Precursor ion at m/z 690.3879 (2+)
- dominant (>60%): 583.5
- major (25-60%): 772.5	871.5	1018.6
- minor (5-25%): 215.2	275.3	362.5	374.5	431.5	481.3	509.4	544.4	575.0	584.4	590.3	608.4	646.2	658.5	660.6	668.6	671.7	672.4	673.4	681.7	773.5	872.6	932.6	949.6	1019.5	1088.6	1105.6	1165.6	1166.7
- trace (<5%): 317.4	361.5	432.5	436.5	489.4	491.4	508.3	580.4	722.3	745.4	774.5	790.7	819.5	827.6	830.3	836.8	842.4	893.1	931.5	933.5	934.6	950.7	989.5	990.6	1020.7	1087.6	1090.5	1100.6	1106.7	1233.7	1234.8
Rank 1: TLFFVNNLGVQK (99%)
PTMs: none | Explained intensity: 76% | Source protein: Sll0325 protein (sll0325, Q55634) | Protein positions: 351-362 | Organism: Synechocystis sp. | Order not shown by the fragments: T1-L2, G9-V10
Peaks accounted for:
275.3 y2
431.5 y4
544.4 y5
658.5 y6
772.5 y7
871.5 y8
1018.6 y9
1165.6 y10
583.5 y10^2
215.2 b2
509.4 b4
608.4 b5
722.3 b6
949.6 b8
1105.6 b10
1233.7 b11
491.4 b4-H2O
590.3 b5-H2O
819.5 b7-NH3
931.5 b8-H2O
932.6 b8-NH3
989.5 b9-NH3
1087.6 b10-H2O
1088.6 b10-NH3
481.3 a4
580.4 a5
681.7 p-H2O^2
432.5 y4+i
773.5 y7+i
872.6 y8+i
933.5 b8-NH3+i
950.7 b8+i
1019.5 y9+i
1106.7 b10+i
1166.7 y10+i
1234.8 b11+i

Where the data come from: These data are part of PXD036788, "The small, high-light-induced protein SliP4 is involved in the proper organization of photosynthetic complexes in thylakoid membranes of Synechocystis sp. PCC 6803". The biological material was derived from Synechocystis sp. PCC 6803. The peptides result from digestion with trypsin. The spectra were recorded on LTQ Orbitrap Velos. Fragment tolerance: 0.5 m/z.